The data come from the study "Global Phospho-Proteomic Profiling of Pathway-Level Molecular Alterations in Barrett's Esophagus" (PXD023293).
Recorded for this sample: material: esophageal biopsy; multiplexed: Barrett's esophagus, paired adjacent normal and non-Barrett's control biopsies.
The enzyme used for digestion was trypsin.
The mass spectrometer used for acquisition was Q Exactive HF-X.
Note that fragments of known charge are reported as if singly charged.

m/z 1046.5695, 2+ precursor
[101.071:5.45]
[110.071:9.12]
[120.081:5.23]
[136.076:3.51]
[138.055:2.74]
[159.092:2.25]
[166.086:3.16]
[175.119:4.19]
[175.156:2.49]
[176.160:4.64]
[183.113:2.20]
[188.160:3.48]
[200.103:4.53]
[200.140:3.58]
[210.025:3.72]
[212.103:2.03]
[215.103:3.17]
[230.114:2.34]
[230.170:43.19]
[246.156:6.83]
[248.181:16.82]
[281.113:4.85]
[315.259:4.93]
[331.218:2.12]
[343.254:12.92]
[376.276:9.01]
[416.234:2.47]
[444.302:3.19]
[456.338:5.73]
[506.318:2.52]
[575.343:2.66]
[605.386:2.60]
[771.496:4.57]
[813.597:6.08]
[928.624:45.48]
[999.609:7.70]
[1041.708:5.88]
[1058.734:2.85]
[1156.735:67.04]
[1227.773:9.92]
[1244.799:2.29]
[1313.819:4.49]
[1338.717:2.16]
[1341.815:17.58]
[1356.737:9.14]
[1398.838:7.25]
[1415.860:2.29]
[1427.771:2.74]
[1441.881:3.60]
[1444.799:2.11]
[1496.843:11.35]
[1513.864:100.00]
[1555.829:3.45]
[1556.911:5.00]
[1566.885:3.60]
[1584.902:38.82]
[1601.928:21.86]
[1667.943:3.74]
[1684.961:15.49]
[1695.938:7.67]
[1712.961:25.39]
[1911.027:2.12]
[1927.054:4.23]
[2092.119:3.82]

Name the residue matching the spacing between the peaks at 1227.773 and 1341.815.
Measured gap 114.042 versus residue mass 114.043: a match to asparagine (N).

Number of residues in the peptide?
Residues: 15.

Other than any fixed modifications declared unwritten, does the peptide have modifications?
Yes, namely a TMT 6/10/11-plex tag on the N-terminus and a TMT 6/10/11-plex tag on K3.

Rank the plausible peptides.
[+229.1629]-LLK[+229.1629]DLDANGDAQVDF
ID confidence: 0.99

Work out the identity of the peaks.
imm. Q 101.071, imm. F 120.081, y1 166.086, int. AQ 200.103, int. VD 215.103, tag ion 230.170, y2 281.113, a1 315.259, b1 343.254, b2 456.338, b7-H2O²⁺ 605.386, b3 813.597, b4 928.624, b5 1041.708, b6 1156.735, b7 1227.773, a8 1313.819, b8 1341.815, b9 1398.838, b10-NH3 1496.843, b10 1513.864, a11 1556.911, b11-H2O 1566.885, b11 1584.902, a12 1684.961, b12-NH3 1695.938, b12 1712.961, b14 1927.054

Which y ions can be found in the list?
y1 and y2.

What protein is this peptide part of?
Protein S100-P (S100P, P25815), residues 57 to 71.

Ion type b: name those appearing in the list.
b1, b2, b3, b4, b5, b6, b7, b8, b9, b10, b11, b12 and b14.